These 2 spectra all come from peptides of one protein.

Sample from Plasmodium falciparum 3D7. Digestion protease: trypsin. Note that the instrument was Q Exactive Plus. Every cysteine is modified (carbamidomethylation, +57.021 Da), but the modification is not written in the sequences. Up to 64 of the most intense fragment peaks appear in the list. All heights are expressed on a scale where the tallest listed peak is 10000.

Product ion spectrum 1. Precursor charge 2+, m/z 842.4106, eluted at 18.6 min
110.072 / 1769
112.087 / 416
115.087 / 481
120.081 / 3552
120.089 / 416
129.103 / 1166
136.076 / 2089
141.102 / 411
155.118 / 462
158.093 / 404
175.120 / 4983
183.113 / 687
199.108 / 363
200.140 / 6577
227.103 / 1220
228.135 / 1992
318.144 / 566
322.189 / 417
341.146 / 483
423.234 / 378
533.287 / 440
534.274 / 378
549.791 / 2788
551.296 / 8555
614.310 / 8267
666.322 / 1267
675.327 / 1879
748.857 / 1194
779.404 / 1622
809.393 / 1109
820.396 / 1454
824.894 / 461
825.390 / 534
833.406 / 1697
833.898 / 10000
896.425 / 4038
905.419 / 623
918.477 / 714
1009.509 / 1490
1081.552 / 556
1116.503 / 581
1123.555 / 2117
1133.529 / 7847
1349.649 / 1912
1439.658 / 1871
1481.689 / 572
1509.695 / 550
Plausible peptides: {"NINDEYRLDQTFR": "very high, 99%"}
Fragment matches:
  112.087 R-NH3 immonium
  120.081 F immonium
  136.076 Y immonium
  158.093 y1-NH3
  175.120 y1
  200.140 a2
  228.135 b2
  322.189 y2
  423.234 y3
  533.287 y4-H2O
  534.274 y4-NH3
  549.791 y8++
  551.296 y4
  614.310 y9++
  666.322 y5
  779.404 y6
  833.406 p-H2O++
  833.898 p-NH3++
  905.419 b7
  918.477 y7-NH3
  1081.552 y8-NH3
  1116.503 b9-NH3
  1133.529 b9
  1439.658 y11-NH3
  1509.695 b12
Looks chimeric with: TSFPENLSSNAQYAR [z=2] - y7 809.393, y8 896.425, y9 1009.509, y10 1123.555, y12 1349.649

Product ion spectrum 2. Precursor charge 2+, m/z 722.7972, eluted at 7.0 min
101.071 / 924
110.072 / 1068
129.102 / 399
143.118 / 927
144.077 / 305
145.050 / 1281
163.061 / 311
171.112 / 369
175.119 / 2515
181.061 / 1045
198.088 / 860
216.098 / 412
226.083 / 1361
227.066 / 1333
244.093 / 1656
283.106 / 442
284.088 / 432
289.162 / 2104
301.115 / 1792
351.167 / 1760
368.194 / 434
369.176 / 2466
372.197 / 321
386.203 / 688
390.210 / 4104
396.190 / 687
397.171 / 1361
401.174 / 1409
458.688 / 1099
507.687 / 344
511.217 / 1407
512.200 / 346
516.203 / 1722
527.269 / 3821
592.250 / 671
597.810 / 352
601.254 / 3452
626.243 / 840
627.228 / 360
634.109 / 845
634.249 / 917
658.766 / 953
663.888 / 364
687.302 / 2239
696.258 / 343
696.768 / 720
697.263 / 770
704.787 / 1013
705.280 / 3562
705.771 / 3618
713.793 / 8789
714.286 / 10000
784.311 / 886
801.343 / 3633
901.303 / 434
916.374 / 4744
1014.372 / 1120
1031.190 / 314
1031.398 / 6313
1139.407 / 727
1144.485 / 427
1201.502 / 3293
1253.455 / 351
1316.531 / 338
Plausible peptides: {"QDGLDDNCHTNR": "very high, 99%"}
Fragment matches:
  101.071 a1
  110.072 H immonium
  143.118 internal-GL-CO
  171.112 internal-GL
  175.119 y1
  216.098 a2
  226.083 b2-H2O
  227.066 b2-NH3
  244.093 b2
  283.106 b3-H2O
  284.088 b3-NH3
  289.162 y2
  301.115 b3
  372.197 y3-H2O
  390.210 y3
  396.190 b4-H2O
  397.171 b4-NH3
  401.174 y6++
  458.688 y7++
  507.687 y8-NH3++
  511.217 b5-H2O
  512.200 b5-NH3
  516.203 y8++
  527.269 y4
  592.250 y10-H2O++
  601.254 y10++
  626.243 b6-H2O
  627.228 b6-NH3
  658.766 y11++
  687.302 y5
  713.793 p-H2O++
  714.286 p-NH3++
  784.311 y6-NH3
  801.343 y6
  901.303 b8-NH3
  916.374 y7
  1014.372 y8-NH3
  1031.398 y8
  1139.407 b10-NH3
  1144.485 y9
  1201.502 y10
  1253.455 b11-NH3
  1316.531 y11

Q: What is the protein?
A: Glideosome associated protein with multiple membrane spans 3 (PF3D7_1406800, Q8IM26).

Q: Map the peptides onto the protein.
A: QDGLDDNCHTNR (7-18), NINDEYRLDQTFR (65-77).

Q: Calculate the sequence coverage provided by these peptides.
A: Coverage 9% (25/284 residues).